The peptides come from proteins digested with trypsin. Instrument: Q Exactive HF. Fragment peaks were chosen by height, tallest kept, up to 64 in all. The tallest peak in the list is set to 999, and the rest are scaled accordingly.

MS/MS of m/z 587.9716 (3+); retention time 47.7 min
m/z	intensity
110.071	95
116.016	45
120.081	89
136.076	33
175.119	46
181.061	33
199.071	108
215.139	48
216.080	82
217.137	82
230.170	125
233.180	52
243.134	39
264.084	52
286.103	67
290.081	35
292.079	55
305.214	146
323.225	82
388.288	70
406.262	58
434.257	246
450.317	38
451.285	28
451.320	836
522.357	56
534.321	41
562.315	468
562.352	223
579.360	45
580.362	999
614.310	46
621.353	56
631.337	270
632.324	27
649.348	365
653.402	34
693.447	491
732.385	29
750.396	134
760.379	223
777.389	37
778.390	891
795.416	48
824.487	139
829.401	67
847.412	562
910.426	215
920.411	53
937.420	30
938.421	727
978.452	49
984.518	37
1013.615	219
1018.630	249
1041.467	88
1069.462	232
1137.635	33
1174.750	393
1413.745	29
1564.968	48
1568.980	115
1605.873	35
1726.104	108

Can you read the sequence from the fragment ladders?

The 3+ precursor at m/z 587.9716 corresponds to a neutral mass of 1760.893 Da.

Start at 19.018 (water plus a proton) and follow the y series from the C-terminus:
y1 451.320: +432.302 = K(+304.21)
y2 580.362: +129.042 = E
y3 693.447: +113.085 = L/I
y4 824.487: +131.040 = M
y5 984.518: +160.031 = C(+57.02)
End of the y ladder to MH+: 777.38 = a stretch that the mass alone does not identify

The b series is read from the N-terminus and starts from a proton (1.007):
b1 434.257: +433.250 = E with the terminal +304.21
b2 562.315: +128.058 = Q
b3 649.348: +87.033 = S
b4 778.390: +129.042 = E
b5 938.421: +160.031 = C(+57.02)
b6 1069.462: +131.041 = M
Remaining mass between the last b ion and MH+ - H2O: 674.43 = a stretch that the mass alone does not identify

matched_peptide = (tmtpro)-EQSEC(cam)MLEK(tmtpro); calculated_mass = 1760.893 Da. The steps do not tell L from I, so the letters chosen there are not shown by the ladders.

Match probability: 99%
Explained peaks: int. LE-CO 215.14, int. LE 243.13, int. C(cam)M-CO 264.08, int. EC(cam) 290.08, int. C(cam)M 292.08, tag ion 305.21, a1 406.26, b1 434.26, y1 451.32, a2 534.32, b2 562.32, y2-H2O 562.35, y2 580.36, a3 621.35, b3-H2O 631.34, b3-NH3 632.32, b3 649.35, y3 693.45, a4 750.40, b4-H2O 760.38, b4 778.39, y4 824.49, a5 910.43, b5-H2O 920.41, b5 938.42, y5 984.52, a6 1041.47, b6 1069.46